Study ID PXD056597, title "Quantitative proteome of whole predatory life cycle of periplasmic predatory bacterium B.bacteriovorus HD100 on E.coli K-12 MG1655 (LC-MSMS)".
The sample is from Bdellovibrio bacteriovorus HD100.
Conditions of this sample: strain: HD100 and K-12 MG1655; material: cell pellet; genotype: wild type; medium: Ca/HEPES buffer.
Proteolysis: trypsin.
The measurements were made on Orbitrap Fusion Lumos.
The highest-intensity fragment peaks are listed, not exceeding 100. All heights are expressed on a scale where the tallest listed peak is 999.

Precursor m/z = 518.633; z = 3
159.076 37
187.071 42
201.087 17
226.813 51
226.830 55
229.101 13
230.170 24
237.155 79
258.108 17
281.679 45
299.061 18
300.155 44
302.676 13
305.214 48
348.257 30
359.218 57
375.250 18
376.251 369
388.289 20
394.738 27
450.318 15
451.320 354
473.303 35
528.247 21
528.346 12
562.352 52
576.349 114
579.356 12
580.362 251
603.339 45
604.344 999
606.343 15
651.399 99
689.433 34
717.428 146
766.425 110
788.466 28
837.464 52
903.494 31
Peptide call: (tmtpro)-APMIADAEK(tmtpro) (prob. 0.99)
Molecular formula: C56[13C]14H118N12[15N]4O20S | Calculated mass: 1552.8780 Da | Intensity explained: 87% | Bonds covered: 8 of 8 | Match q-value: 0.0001 | From protein: DNA-directed RNA polymerase subunit beta' (rpoC, Q6MJ10) | Species: Bdellovibrio bacteriovorus
Peak labels: y_1 451.32, y_2 580.36, y_3 651.40, y_4 766.43, y_5 837.46, b_1 376.25, b_2 473.30, b_3 604.34, b_4 717.43, b_5 788.47, b_6 903.49, y_2-18 562.35, y_2-18^2 281.68, a_1 348.26, a_3 576.35, a_4 689.43, internal AD-28 159.08, internal AD 187.07, internal AE 201.09, internal PM 229.10, internal ADA 258.11, internal IAD 300.16, internal PMIAD 528.25, intact tag 305.21